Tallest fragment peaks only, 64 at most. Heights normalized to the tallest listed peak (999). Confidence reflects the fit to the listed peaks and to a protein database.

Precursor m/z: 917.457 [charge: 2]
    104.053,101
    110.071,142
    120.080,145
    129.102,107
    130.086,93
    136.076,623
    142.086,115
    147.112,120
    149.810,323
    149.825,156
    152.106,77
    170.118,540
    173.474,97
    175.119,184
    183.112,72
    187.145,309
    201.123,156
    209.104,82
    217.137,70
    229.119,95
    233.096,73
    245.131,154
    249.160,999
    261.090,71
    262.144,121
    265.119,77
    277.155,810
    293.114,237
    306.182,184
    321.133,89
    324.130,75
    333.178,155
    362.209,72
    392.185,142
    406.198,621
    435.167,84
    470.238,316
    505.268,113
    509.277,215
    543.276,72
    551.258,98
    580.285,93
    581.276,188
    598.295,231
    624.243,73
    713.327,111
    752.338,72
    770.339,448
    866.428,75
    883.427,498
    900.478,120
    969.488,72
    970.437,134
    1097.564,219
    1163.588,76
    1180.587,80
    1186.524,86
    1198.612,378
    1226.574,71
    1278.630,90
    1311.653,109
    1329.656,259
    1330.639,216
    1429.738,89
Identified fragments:
imm M	104.05
imm H	110.07
y(1)-H2O	129.10
y(1)-NH3	130.09
imm Y	136.08
y(1)	147.11
int EV-CO	201.12
int HA	209.10
int EV	229.12
int MT	233.10
a(2)	249.16
y(2)	262.14
int YE-CO	265.12
b(2)	277.16
int YE	293.11
int HAD	324.13
y(3)	333.18
int YEV	392.19
b(3)	406.20
y(4)	470.24
b(4)	505.27
y(5)-H2O	580.29
y(5)-NH3	581.28
y(5)	598.30
y(6)	713.33
y(7)-H2O	752.34
y(7)	770.34
y(8)	883.43
y(9)	1097.56
y(10)-H2O	1180.59
y(10)	1198.61
y(11)-H2O	1311.65
y(11)	1329.66
Possible peptides:
- LYEVMTK(hib)LGDQHADK (fairly high)
Chemical formula: C80H128N20O27S
Cleavages seen: 13 of 14
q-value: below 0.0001
Stretches of unproven order: L1-Y2

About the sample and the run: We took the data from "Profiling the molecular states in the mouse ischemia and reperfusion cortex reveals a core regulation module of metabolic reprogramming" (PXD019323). In terms of species, the sample is from Mus musculus. The proteins underwent trypsin digestion. Which instrument and fragmentation? Q Exactive Plus and HCD.